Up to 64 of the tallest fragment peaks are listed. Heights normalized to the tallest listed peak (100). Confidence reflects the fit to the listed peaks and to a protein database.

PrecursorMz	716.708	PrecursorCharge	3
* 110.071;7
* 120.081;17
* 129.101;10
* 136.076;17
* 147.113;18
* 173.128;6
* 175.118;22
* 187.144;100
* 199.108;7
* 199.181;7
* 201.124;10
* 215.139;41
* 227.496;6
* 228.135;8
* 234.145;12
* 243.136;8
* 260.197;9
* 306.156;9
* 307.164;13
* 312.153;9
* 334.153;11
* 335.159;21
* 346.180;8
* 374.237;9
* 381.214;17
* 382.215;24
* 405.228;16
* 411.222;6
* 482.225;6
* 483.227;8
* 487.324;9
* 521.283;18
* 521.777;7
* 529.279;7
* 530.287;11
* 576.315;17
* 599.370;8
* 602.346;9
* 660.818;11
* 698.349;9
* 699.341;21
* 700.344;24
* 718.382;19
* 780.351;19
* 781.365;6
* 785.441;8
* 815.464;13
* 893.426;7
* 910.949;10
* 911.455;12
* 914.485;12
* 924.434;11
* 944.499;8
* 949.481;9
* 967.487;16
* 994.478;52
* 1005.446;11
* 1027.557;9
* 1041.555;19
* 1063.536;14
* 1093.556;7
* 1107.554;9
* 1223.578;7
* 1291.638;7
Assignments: 129.101 (y1-H2O), 147.113 (y1), 187.144 (a2), 215.139 (b2), 260.197 (y2), 374.237 (y3), 487.324 (y4), 521.283 (y9^2+), 602.346 (y5), 815.464 (y7), 910.949 (y16^2+), 911.455 (y16^2+ isotope), 944.499 (y8), 967.487 (y17^2+), 994.478 (b9), 1041.555 (y9), 1107.554 (b10), 1291.638 (y11)
Best candidate: TILSNQTVDIPENVDINLK plus a sodium ion in place of a proton (+21.982 Da), site not determined, probability 90%

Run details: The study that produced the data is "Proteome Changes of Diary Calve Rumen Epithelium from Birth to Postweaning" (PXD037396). The biological material was derived from Bos taurus. Sample conditions: strain: Holstein; material: rumen epithelium. Enzymatic digestion was performed using trypsin. The spectra come from Q Exactive HF, and fragmentation was by HCD.